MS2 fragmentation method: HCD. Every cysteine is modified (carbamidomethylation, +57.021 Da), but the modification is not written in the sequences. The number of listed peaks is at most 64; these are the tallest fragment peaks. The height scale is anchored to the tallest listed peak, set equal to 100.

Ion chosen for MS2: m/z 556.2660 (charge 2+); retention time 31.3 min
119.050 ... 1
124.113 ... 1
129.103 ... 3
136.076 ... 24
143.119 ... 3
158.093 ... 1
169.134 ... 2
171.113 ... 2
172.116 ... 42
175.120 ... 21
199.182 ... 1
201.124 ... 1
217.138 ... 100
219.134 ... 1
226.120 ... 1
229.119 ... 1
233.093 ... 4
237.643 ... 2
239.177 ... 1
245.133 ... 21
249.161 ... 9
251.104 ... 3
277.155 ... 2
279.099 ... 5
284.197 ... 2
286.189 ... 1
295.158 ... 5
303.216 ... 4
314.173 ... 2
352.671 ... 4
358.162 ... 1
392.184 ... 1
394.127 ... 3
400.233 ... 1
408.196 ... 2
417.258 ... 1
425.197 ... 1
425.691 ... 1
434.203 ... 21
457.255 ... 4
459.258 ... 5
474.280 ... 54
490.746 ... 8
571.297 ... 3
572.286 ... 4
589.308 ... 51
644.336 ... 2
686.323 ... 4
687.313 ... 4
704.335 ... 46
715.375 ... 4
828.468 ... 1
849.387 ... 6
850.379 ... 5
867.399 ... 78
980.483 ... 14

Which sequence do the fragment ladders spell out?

With m/z 556.2660 and charge 2+, the precursor has a neutral mass of 1110.517 Da.

Series: y; read from: C-terminus; start: water plus a proton (19.018):
y1 175.120: +156.102 = R
y2 303.216: +128.096 = K
y3 417.258: +114.042 = N
y4 474.280: +57.022 = G
y5 589.308: +115.028 = D
y6 704.335: +115.027 = D
y7 867.399: +163.064 = Y
y8 980.483: +113.084 = L/I
Last y -> MH+ (whole peptide): 131.04 = M

b-ion ladder, read starting at the N-terminus, from a single proton (1.007):
b2 245.133: +244.126 = possibly F + P, or L/I + M
b3 408.196: +163.063 = Y

Result: MLYDDGNKR, 1110.513 Da (calculated). Telling L from I takes more than these masses.

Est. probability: 0.99
Annotated peaks: 175.120 (y1), 303.216 (y2), 417.258 (y3), 474.280 (y4), 237.643 (y4++), 589.308 (y5), 295.158 (y5++), 704.335 (y6), 352.671 (y6++), 867.399 (y7), 434.203 (y7++), 980.483 (y8), 490.746 (y8++), 245.133 (b2), 408.196 (b3), 158.093 (y1-NH3), 286.189 (y2-NH3), 400.233 (y3-NH3), 457.255 (y4-NH3), 571.297 (y5-H2O), 572.286 (y5-NH3), 686.323 (y6-H2O), 687.313 (y6-NH3), 849.387 (y7-H2O), 850.379 (y7-NH3), 425.197 (y7-H2O++), 425.691 (y7-NH3++), 217.138 (a2), 249.161 (int. LY-CO), 251.104 (int. YD-CO), 277.155 (int. LY), 279.099 (int. YD), 392.184 (int. LYD), 394.127 (int. YDD), 136.076 (immonium Y)